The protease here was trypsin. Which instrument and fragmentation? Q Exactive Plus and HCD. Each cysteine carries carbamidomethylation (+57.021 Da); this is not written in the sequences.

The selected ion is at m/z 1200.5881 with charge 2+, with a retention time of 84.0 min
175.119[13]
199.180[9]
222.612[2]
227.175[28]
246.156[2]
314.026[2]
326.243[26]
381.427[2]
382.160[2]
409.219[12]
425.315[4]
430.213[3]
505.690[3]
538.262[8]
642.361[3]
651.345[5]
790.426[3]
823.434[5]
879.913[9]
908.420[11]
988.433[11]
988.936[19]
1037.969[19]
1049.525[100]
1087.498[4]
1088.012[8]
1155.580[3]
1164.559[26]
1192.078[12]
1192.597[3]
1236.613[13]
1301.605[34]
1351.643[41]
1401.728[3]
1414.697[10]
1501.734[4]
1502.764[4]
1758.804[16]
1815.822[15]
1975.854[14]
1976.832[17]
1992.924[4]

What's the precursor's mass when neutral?
A neutral mass of 2399.162 Da follows from (m/z − 1.00728) × 2.

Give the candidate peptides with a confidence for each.
#1 LLVVCGPCSIHDPETALEYAR | near certain

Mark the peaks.
y1+ = 175.12 | a2+ = 199.18 | b2+ = 227.18 | y2+ = 246.16 | b3+ = 326.24 | y3+ = 409.22 | b4+ = 425.32 | y4+ = 538.26 | b6+ = 642.36 | y5+ = 651.35 | y7+ = 823.43 | y15++ = 879.91 | y16++ = 908.42 | y17++ = 988.43 | y17++ 13C = 988.94 | y18++ = 1037.97 | y9+ = 1049.53 | y19++ = 1087.50 | y10+ = 1164.56 | prec-NH3++ = 1192.08 | b11+ = 1236.61 | y11+ = 1301.61 | b12+ = 1351.64 | y12+ = 1414.70 | y13+ = 1501.73 | y15+ = 1758.80 | y16+ = 1815.82 | y17+ = 1975.85